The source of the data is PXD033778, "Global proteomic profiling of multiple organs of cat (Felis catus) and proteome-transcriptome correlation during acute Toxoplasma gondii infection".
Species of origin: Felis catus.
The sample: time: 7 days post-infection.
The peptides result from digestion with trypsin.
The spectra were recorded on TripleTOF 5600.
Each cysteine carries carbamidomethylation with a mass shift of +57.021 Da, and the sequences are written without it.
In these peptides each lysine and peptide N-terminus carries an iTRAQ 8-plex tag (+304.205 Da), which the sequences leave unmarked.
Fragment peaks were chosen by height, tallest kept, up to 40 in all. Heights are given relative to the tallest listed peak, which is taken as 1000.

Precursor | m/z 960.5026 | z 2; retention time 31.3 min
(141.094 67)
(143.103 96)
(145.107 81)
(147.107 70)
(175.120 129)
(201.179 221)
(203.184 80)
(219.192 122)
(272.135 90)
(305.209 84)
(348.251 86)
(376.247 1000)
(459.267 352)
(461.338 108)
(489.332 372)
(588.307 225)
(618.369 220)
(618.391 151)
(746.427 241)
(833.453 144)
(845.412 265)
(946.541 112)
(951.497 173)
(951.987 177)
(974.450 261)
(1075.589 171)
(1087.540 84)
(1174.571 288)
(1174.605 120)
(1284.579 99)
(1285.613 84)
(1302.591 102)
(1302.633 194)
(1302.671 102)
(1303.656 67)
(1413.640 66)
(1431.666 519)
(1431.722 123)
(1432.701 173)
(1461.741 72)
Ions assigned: 175.120 = y1; 459.267 = y4; 588.307 = y5; 845.412 = y7; 974.450 = y8; 1087.540 = y9; 1174.571 = y10; 1302.633 = y11; 1431.666 = y12; 376.247 = b1; 489.332 = b2; 618.369 = b3; 746.427 = b4; 833.453 = b5; 946.541 = b6; 1075.589 = b7; 1461.741 = b10; 272.135 = y2-NH3; 1285.613 = y11-NH3; 1413.640 = y12-H2O; 348.251 = a1; 461.338 = a2; 951.497 = precursor-H2O 2+; 951.987 = precursor-NH3 2+; 305.209 = whole tag
First choice: AIEQSIEQEEGLNR
P(correct): 99%
Modifications: only the fixed ones
Precursor error: +0.2 ppm
Intensity explained: 77%
Bond coverage: 10 of 13
Protein: Syntaxin-1B (STX1B, A0ABI7XJ26)
Location: 94-107
Taxon: Felis catus
Precursor neutral mass: 1918.991 Da
Order not shown by the fragments: Q8-E9, G11-N13